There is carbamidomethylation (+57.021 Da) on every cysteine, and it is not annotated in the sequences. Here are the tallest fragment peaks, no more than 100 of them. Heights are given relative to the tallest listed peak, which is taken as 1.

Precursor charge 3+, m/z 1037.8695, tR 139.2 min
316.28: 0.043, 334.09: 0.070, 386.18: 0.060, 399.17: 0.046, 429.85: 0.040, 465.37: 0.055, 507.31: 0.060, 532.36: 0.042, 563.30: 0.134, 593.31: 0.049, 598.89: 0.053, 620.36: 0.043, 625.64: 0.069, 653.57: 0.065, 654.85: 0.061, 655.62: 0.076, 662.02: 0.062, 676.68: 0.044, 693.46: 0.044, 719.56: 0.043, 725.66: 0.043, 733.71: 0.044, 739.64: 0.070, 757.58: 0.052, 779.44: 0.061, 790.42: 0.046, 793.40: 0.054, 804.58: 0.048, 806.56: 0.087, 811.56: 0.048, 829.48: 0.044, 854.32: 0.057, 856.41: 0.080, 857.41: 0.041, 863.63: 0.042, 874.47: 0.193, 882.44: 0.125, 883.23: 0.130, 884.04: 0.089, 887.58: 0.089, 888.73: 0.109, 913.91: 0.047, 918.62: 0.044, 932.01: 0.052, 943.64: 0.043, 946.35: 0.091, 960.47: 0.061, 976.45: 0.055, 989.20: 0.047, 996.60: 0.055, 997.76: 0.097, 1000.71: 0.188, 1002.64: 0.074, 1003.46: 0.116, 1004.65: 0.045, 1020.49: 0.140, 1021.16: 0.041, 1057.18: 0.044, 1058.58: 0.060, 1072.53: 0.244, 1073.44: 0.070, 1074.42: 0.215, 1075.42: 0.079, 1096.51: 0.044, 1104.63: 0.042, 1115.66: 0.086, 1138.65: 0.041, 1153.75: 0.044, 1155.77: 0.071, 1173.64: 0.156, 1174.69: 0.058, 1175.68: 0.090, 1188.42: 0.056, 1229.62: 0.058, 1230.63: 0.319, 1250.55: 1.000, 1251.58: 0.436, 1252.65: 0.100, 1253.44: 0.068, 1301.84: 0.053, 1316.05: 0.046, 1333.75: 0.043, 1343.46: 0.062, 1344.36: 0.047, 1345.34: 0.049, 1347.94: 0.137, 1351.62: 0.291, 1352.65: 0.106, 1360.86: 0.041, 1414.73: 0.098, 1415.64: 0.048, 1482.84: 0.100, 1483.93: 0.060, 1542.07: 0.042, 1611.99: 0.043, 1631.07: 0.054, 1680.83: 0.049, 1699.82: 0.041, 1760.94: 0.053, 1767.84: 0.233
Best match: VFSNDKIQAANIINTMTPGDVYQTLTTR
P(correct): 0.99
Bonds covered: 11 of 27
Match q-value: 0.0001
Organism: Escherichia coli
Neutral mass: 3110.587 Da
Order taken from the database: V1-S3, K6-A9, N11-I13, N14-T15, P18-G19, D20-V21, Y22-R28
Ions assigned: 334.09 b3 | 563.30 b5 | 806.56 b15-H2O++ | 882.44 y7 | 888.73 y24+++ | 1003.46 b9 | 1004.65 b9 13C | 1074.42 b10 | 1075.42 b10 13C | 1096.51 y9 | 1115.66 b21++ | 1250.55 y11 | 1251.58 y11 13C | 1351.62 y12 | 1352.65 y12 13C | 1414.73 b13 | 1415.64 b13 13C | 1482.84 y13 | 1483.93 y13 13C | 1760.94 b16

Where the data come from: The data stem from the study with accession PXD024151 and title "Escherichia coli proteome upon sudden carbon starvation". Species of origin: Escherichia coli. Experimental condition: material: cells. The peptides come from proteins digested with trypsin. Run on LTQ Orbitrap Elite, fragmented with CID. MS2 resolution: low (0.5 m/z tolerance).